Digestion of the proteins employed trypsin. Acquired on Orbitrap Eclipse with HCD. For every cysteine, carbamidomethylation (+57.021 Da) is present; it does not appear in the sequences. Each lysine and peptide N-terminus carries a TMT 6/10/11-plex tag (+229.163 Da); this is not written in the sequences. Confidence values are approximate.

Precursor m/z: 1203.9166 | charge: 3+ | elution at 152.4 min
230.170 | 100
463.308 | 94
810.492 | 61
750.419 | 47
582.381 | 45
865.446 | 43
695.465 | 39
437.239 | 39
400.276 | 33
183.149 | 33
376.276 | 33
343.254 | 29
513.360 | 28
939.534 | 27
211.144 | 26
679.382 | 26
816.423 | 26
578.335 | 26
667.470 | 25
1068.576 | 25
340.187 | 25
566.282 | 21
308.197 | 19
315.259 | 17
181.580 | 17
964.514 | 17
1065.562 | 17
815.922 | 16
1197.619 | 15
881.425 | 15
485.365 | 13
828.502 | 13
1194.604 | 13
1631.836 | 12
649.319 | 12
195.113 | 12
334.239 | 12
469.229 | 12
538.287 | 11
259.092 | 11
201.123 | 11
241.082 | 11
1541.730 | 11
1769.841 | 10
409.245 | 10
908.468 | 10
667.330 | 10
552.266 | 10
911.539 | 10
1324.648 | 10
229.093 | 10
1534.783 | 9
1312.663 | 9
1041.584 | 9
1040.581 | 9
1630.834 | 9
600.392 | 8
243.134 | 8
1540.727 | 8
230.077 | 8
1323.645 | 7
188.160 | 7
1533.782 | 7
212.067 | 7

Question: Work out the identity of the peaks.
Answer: 183.149 (internal LP-28) | 195.113 (internal PP) | 201.123 (internal TV) | 211.144 (internal LP) | 229.093 (internal NN) | 230.077 (internal ND) | 230.170 (whole tag) | 241.082 (internal EE-18) | 243.134 (internal LE) | 259.092 (internal EE) | 308.197 (internal LPP) | 315.259 (a1) | 340.187 (internal PLE) | 343.254 (b1) | 376.276 (y1) | 400.276 (b2) | 437.239 (internal PPLE) | 463.308 (y2) | 469.229 (internal PLEE) | 485.365 (a3) | 513.360 (b3) | 566.282 (internal PPLEE) | 578.335 (y3) | 582.381 (b4-98) | 667.330 (internal PPLEET) | 679.382 (y4) | 695.465 (b5-98) | 750.419 (y5) | 810.492 (b6-98) | 815.922 (y13^2+) | 816.423 (y13^2+ iso1) | 865.446 (y6) | 908.468 (b6) | 939.534 (b7-98) | 964.514 (y7) | 1065.562 (y8) | 1068.576 (b8-98) | 1194.604 (y9) | 1197.619 (b9-98) | 1323.645 (y10) | 1324.648 (y10 iso1) | 1533.782 (y12) | 1534.783 (y12 iso1) | 1540.727 (b12-98) | 1541.730 (b12-98 iso1) | 1630.834 (y13) | 1631.836 (y13 iso1)

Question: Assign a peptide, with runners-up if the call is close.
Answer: LGLS[Phospho]IDEEENNDIDLPPLEETVDATDSK
Confidence: 99%

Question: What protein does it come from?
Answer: Heat shock protein 90 (PF3D7_0708400, Q8IC05), residues 713 to 740.

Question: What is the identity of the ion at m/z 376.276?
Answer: The ion at m/z 376.276 is y1, corresponding to the last residue (K), charge 1+.

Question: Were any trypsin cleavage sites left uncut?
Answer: The peptide contains none.